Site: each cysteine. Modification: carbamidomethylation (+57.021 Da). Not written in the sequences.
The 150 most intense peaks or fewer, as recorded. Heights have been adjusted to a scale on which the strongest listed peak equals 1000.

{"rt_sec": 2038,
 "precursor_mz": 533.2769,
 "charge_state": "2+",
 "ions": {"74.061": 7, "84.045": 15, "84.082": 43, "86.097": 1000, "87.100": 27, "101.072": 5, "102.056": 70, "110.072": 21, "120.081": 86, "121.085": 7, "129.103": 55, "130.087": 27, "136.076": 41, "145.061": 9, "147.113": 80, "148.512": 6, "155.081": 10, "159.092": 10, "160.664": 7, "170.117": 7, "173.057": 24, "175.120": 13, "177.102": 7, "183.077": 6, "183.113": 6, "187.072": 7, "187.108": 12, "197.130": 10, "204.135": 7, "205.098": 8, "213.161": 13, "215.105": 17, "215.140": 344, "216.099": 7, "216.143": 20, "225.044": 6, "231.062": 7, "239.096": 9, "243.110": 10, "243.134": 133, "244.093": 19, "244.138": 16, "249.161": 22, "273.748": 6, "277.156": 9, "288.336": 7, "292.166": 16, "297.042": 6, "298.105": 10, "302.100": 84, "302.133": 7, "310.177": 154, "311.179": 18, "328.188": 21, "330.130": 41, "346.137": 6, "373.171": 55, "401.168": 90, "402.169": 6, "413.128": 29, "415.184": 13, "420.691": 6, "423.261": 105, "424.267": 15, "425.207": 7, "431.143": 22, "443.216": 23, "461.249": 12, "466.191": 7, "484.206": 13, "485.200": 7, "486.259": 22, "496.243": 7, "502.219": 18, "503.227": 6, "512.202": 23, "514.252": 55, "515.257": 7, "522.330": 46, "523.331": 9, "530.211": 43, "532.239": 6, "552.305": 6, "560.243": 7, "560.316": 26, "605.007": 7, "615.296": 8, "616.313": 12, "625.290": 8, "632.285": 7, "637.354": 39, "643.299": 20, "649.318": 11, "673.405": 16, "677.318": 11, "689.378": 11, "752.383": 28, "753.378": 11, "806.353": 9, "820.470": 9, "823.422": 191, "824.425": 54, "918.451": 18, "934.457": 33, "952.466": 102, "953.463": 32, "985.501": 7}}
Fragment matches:
147.113: y_1
310.177: y_2
423.261: y_3
522.330: y_4
637.354: y_5
752.383: y_6
823.422: y_7
952.466: y_8
243.134: b_2
643.299: b_6
129.103: y_1-H2O
130.087: y_1-NH3
292.166: y_2-H2O
934.457: y_8-H2O
625.290: b_6-H2O
215.140: a_2
615.296: a_6
187.072: int. AD
187.108: int. DV-CO
213.161: int. VL
215.105: int. DV
231.062: int. DD
249.161: int. LY-CO
277.156: int. LY
302.100: int. ADD
328.188: int. DVL
330.130: int. DDV
401.168: int. ADDV
431.143: int. EADD
443.216: int. DDVL
84.045: immonium E-H2O
84.082: immonium K-NH3
86.097: immonium L/I
102.056: immonium E
136.076: immonium Y
87.100: immonium L/I iso1
216.143: a_2 iso1
244.138: b_2 iso1
311.179: y_2 iso1
402.169: int. ADDV iso1
424.267: y_3 iso1
523.331: y_4 iso1
824.425: y_7 iso1
953.463: y_8 iso1
Candidate peptides:
- IEADDVLYK, 0.99
Modified residues: none | Formula: C48H76N10O17 | Precursor error: +0.2 ppm | Backbone bonds with an ion: 8 of 8 | Order not fixed by the main ion series: none

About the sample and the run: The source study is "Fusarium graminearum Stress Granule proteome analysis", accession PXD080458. Species: Fusarium graminearum. Recorded for this sample: extract: stress granule-enriched fraction. The digestion used trypsin. Instrument for these spectra: Q Exactive.